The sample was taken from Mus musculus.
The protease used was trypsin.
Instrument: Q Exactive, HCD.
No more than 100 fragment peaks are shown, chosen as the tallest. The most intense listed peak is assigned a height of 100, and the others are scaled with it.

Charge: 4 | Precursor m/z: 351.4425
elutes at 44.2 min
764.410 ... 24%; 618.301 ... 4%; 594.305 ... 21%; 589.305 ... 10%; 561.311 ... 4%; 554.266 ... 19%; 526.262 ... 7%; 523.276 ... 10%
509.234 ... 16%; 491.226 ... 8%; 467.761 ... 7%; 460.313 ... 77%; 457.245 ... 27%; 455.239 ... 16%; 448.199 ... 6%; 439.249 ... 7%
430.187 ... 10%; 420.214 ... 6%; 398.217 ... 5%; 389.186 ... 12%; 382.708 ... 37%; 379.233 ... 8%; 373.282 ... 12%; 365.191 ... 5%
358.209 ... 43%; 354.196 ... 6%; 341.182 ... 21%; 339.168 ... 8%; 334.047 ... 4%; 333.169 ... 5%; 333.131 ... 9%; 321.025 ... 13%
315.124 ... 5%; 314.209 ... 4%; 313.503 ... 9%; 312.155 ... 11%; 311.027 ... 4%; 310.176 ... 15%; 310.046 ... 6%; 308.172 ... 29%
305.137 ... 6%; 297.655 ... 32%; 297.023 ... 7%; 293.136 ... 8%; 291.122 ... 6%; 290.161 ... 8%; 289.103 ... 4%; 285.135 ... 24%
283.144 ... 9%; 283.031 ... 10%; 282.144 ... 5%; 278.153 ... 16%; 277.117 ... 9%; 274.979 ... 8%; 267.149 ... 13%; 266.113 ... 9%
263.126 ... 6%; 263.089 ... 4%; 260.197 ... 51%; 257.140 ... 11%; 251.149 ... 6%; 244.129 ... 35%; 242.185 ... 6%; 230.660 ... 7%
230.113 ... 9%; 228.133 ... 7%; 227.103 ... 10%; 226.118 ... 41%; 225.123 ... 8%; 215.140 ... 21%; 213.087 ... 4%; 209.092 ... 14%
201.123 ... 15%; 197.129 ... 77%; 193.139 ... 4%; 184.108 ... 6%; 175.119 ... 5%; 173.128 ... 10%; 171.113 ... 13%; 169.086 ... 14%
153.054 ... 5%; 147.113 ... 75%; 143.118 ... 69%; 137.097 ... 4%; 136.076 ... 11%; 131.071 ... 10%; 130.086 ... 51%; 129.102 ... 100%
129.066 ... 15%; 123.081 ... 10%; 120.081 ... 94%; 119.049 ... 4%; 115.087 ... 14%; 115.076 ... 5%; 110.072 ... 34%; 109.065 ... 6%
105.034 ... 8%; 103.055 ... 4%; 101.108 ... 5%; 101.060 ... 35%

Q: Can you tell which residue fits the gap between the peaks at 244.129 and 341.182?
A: Between the peaks lies a gap of 97.053, matching proline (P), for which the residue mass is 97.053.

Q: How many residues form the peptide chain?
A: The peptide is 12 residues long.

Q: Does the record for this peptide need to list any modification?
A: No, nothing to report.

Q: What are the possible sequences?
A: KDPQGLGLHFYK 0.99

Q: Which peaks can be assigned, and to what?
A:
147.113  y1
310.176  y2
457.245  y3
594.305  y4
297.655  y4++
354.196  y5++
764.410  y6
382.708  y6++
439.249  y7++
467.761  y8++
244.129  b2
341.182  b3
526.262  b5
129.102  y1-H2O
130.086  y1-NH3
523.276  y9-NH3++
226.118  b2-H2O
227.103  b2-NH3
509.234  b5-NH3
101.108  a1
228.133  int(GLG)
308.172  int(GLH)
398.217  int(LHF)
448.199  int(HFY)
455.239  int(GLHF)
110.072  imm(H)
120.081  imm(F)
136.076  imm(Y)

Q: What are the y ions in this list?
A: y1, y2, y3, y4, y5, y6, y7 and y8.

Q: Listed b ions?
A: b2, b3 and b5.

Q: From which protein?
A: Nuclear pore complex protein Nup155 (Nup155, Q99P88), residues 940 to 951.